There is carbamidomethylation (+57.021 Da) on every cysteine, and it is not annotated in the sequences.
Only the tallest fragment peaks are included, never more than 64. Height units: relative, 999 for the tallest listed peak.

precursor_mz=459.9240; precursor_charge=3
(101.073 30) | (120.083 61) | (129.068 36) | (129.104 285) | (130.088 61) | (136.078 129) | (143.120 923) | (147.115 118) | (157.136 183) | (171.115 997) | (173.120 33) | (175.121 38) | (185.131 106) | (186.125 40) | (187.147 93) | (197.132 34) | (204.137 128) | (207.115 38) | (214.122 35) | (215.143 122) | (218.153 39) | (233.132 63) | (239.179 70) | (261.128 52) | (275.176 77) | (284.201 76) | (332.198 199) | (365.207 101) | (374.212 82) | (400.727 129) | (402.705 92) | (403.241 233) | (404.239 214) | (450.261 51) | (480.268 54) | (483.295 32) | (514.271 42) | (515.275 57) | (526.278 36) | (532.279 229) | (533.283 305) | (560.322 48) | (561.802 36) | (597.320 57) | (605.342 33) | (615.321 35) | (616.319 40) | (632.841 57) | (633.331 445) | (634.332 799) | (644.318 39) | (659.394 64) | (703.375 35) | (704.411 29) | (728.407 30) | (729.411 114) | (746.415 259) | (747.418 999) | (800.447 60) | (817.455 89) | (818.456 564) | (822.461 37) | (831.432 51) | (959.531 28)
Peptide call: LAAYKQEQDIAK (very likely)
Molecular formula: C61H100N16O20
Precursor error: +14.6 ppm
Share of listed intensity explained: 13%
Bond coverage: 8 of 11
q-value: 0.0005
Order taken from the database: E7-I10
Annotated peaks:
- y1, 147.115
- y2, 218.153
- y6, 703.375
- y7, 831.432
- y8, 959.531
- y8 2+, 480.268
- y9 2+, 561.802
- y10 2+, 597.320
- y11 2+, 632.841
- b2, 185.131
- y1-H2O, 129.104
- y1-NH3, 130.088
- a2, 157.136
- immonium Q, 101.073
- immonium Y, 136.078

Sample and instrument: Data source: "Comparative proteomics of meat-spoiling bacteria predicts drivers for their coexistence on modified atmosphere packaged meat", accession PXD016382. Sample conditions: material: bacterial cells; medium: meat simulation medium; time: exponential growth phase. Enzyme used for proteolysis: trypsin. Acquisition: HCD on Q Exactive HF-X.